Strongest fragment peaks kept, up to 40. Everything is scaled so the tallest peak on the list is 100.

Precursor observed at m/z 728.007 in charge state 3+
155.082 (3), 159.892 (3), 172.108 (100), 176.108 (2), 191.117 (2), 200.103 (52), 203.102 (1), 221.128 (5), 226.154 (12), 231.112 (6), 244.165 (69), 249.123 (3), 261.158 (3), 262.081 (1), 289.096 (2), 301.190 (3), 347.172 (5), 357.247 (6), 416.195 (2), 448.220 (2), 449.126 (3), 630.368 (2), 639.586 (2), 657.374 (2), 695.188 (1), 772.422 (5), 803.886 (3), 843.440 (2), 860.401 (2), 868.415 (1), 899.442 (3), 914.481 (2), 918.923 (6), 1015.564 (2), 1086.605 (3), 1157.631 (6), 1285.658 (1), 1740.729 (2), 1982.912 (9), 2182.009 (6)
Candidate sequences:
#1 (cam)-AAFTEC(cam)C(cam)QAADKAAC(cam)LLPK (0.75)
#2 another sequence or form (0.25)
Precursor neutral mass: 2180.999 Da
Peak assignments:
172.108	a_2
244.165	y_2
200.103	b_2
226.154	y_2-H2O
1982.912	y_17
1157.631	y_11
231.112	internal FT-H2O
2182.009	precursor
357.247	y_3
347.172	b_3
221.128	internal FT-CO
249.123	internal FT
1086.605	y_10
449.126	internal C(cam)C(cam)Q
1015.564	y_9
630.368	y_5
416.195	internal AAC(cam)L
448.220	b_4
289.096	internal C(cam)Q

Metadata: The sample material stems from Homo sapiens. Sample conditions: material: cerebrospinal fluid. The peptides result from digestion with trypsin. MS/MS acquired on Q Exactive. Multiply charged fragments may be listed at their singly charged m/z, since the data were charge-deconvoluted.